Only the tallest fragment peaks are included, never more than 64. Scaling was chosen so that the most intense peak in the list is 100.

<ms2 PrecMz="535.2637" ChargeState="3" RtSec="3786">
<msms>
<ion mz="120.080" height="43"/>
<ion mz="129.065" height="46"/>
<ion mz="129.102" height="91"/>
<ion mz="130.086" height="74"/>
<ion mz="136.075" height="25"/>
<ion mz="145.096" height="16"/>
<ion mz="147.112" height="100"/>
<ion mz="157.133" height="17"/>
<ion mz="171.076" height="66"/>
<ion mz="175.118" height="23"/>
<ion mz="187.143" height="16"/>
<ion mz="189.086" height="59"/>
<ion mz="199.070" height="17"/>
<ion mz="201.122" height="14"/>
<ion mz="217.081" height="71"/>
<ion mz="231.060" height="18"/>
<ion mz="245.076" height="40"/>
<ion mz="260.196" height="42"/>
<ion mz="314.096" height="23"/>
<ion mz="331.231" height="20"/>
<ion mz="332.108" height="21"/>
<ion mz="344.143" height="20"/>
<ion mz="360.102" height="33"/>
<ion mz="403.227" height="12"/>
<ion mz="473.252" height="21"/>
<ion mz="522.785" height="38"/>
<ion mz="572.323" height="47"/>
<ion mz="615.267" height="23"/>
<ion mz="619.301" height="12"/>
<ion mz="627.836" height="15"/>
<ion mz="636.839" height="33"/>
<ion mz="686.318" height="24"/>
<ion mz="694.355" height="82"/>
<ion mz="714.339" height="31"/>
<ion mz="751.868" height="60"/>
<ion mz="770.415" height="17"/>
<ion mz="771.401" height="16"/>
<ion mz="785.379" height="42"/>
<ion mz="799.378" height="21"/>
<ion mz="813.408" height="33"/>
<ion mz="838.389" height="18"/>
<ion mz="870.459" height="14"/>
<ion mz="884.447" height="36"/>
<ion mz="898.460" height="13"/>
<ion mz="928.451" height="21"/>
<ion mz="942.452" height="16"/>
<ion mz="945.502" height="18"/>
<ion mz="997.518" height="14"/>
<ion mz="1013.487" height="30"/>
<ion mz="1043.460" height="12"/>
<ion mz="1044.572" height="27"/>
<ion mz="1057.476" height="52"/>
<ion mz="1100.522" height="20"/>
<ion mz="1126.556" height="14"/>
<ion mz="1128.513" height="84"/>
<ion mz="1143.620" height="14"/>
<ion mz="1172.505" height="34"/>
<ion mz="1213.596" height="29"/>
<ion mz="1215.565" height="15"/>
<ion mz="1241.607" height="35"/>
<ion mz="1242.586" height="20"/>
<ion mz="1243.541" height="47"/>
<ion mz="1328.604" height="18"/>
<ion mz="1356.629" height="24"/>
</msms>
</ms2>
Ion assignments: y1 +K at 147.112 | y2 +I at 260.196 | y3 +A at 331.231 | y8 at 945.502 | y8++ at 473.252 | y9 +V at 1044.572 | y9++ at 522.785 | y10 +V at 1143.620 | y10++ at 572.323 | y11++ +E at 636.839 | y12++ +D at 694.355 | y13++ +D at 751.868 | b2 +TD at 217.081 | b3 +D at 332.108 | y1-H2O at 129.102 | y1-NH3 at 130.086 | y11-H2O++ at 627.836 | b2-H2O at 199.070 | b3-H2O at 314.096 | a2 at 189.086 | internal-DEV at 344.143 | internal-DDE at 360.102
Putative IDs:
1. TDDEVVAREEEAIK - 99%
Elemental formula: C66H110N18O28
Calculated monoisotopic mass: 1602.7737 Da
Precursor error: -2.8 ppm
From protein: HSP90B (MEDL_30204, A0A8S3S5L7)
Position in protein: 46-59
Order not shown by the fragments: A7-E11

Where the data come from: Sampled organism(s): Mytilus edulis. Digestive gland mitochondria; Pro-Q Diamond phosphoprotein enrichment; short SDS-PAGE, in-gel reduction, alkylation, trypsin digestion, StageTip cleanup; nano-LC reversed phase ESI-MS/MS on Q Exactive Plus, label-free. Experimental condition: material: digestive gland mitochondria; extract: phosphoprotein enrichment; treatment: hypoxia-reoxygenation (10 min anoxia, 15 min reoxygenation). Proteins were cut into peptides with trypsin.